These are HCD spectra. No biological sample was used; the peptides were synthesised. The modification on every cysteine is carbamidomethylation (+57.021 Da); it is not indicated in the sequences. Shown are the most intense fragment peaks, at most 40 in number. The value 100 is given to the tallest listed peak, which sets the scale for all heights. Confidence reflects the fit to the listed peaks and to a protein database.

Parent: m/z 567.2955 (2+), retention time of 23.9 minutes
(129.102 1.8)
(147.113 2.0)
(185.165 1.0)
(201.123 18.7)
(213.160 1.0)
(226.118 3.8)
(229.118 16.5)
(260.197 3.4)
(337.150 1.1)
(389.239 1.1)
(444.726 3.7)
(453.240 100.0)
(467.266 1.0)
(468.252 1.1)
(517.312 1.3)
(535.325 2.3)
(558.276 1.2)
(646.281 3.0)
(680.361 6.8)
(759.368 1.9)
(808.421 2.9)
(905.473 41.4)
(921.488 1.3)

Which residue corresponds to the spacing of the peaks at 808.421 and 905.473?
Observed 97.052, residue mass 97.053, matched to proline (P).

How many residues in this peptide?
It has 9 residues.

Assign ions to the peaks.
y1-18 129.102 | y1 147.113 | a2 201.123 | internal PQ 226.118 | b2 229.118 | y2 260.197 | y3 389.239 | y7-17(2+) 444.726 | y7(2+) 453.240 | internal PQYQE 646.281 | y5 680.361 | internal PQYQEL 759.368 | y6 808.421 | y7 905.473

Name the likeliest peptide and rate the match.
- VEPQYQELK - 99%

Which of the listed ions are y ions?
y1, y2, y3, y5, y6 and y7.

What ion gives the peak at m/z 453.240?
Ion: y7(2+). m/z: 453.240. Corresponds to the last 7 residues (PQYQELK), charge 2+.

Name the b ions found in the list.
b2.

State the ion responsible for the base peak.
Peak m/z 453.240 -> y7(2+): the last 7 residues (PQYQELK), charge 2+.